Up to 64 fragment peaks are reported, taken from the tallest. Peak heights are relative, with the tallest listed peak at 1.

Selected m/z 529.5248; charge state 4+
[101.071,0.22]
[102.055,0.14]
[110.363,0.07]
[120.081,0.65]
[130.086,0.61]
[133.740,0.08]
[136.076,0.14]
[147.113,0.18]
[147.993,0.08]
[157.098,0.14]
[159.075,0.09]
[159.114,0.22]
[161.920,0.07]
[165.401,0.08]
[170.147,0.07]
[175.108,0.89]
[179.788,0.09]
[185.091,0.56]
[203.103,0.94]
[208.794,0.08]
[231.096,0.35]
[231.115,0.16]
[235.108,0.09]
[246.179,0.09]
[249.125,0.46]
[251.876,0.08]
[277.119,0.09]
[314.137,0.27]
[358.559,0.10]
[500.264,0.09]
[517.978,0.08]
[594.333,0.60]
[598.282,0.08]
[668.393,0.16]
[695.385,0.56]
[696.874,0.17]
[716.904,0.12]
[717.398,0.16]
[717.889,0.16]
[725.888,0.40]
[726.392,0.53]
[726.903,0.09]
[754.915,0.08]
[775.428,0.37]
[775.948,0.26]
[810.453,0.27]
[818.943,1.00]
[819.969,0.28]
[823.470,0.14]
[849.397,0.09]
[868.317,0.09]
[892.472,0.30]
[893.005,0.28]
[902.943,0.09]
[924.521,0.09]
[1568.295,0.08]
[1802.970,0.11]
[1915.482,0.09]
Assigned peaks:
imm Q 101.07
imm E 102.06
imm F 120.08
y1-NH3 130.09
y1 147.11
internal-TG 159.08
a2 175.11
b2-H2O 185.09
b2 203.10
internal-TE 231.10
internal-FS 235.11
y2 246.18
internal-EF-CO 249.13
internal-EF 277.12
b3-H2O 314.14
y6 594.33
y7 695.39
y14^2+ 725.89
y14^2+ isotope 726.39
y15^2+ 775.43
y16^2+ 818.94
y17^2+ 892.47
Peptide: TTEFSVDARALTQTGGPHVK [0.90]
Modified residues: none | Formula: C91H147N27O31 | Theoretical neutral mass: 2114.0756 Da | Mass error: -2.6 ppm | Measured neutral mass: 2114.070 Da | Order not shown by the fragments: D7-Q13, G15-H18

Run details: Sample species: Homo sapiens. Method used for fragmentation: HCD.